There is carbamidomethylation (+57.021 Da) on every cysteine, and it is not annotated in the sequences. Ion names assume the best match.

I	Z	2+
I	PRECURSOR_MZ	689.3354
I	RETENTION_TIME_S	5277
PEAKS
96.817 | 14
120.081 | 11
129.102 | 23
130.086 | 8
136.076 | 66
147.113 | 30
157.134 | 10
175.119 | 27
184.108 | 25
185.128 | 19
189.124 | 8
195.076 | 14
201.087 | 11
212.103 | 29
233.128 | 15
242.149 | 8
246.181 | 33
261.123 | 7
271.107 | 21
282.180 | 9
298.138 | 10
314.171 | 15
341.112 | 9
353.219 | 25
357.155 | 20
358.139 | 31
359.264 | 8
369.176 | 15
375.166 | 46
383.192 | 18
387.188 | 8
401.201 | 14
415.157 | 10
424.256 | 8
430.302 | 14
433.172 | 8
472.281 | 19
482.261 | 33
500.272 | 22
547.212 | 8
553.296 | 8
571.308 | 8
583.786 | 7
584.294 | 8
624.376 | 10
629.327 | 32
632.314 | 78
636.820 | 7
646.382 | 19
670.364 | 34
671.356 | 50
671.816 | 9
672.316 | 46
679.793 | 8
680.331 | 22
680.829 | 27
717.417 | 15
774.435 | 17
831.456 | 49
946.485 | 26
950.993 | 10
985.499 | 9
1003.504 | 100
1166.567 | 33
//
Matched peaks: 147.113 y1 +K, 246.181 y2 +V, 359.264 y3 +I, 430.302 y4 +A, 646.382 y6 +SE, 717.417 y7 +A, 774.435 y8 +G, 831.456 y9 +G, 946.485 y10 +D, 1003.504 y11 +G, 1166.567 y12 +Y, 583.786 y12++, 632.314 y13++ +P, 212.103 b2 +NP, 375.166 b3 +Y, 547.212 b5 +GD, 129.102 y1-H2O, 130.086 y1-NH3, 985.499 y11-H2O, 195.076 b2-NH3, 357.155 b3-H2O, 358.139 b3-NH3, 415.157 b4-NH3, 184.108 a2, 680.331 parent-H2O++, 157.134 int. AI-CO, 185.128 int. AI, 201.087 int. EA, 233.128 int. PY-CO, 261.123 int. PY, 314.171 int. EAI, 401.201 int. SEAI, 433.172 int. PYGD, 136.076 imm(Y), 680.829 parent-H2O++ 13C
Plausible peptides:
* NPYGDGGASEAIVK | very high, 99%
Calculated monoisotopic mass: 1376.6572 Da
Precursor error: -0.7 ppm
Observed mass: 1376.656 Da

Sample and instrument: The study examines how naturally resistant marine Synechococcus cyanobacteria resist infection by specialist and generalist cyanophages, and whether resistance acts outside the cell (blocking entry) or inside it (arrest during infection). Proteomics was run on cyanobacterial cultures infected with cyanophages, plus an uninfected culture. The sample: organism: Synechococcus; treatment: uninfected. Protease used: trypsin. Acquisition: HCD on Q Exactive.